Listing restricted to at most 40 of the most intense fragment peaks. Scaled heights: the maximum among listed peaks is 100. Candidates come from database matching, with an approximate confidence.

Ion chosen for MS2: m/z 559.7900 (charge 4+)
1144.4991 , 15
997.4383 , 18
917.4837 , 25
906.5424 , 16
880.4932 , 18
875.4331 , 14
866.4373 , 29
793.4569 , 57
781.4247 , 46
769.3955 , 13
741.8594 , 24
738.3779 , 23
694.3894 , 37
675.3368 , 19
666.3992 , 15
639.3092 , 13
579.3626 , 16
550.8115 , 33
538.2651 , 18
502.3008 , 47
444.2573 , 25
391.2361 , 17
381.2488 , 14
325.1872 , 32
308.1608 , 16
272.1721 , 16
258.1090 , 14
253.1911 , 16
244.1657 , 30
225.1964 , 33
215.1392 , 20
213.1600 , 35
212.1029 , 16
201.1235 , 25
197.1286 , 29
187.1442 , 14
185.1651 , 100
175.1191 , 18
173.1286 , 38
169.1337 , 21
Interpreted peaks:
y2 +PK: 244.17
y3 +F: 391.24
y5 +FK: 666.40
y6 +D: 781.42
y7 +V: 880.49
y13^2: 769.40
y18^3: 675.34
b2 +IV: 213.16
y4-NH3: 502.30
y5-NH3^2: 325.19
y15-NH3^2: 875.43
a2: 185.17
GAE internal: 258.11
DFKF internal: 538.27
Proposed sequence: IVGAEQTAHSTNFVDFKFPK - highly likely, 90%
Elemental formula: C103H154N26O30 | Precursor mass error: -0.7 ppm | Share of listed intensity explained: 41% | Bond coverage: 7 of 19 | Precursor neutral mass: 2235.131 Da

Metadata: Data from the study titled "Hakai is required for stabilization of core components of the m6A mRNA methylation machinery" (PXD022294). Organism of origin: Drosophila melanogaster. Digestion enzyme: trypsin. The instrument in this experiment was Q Exactive Plus; ions were fragmented by HCD.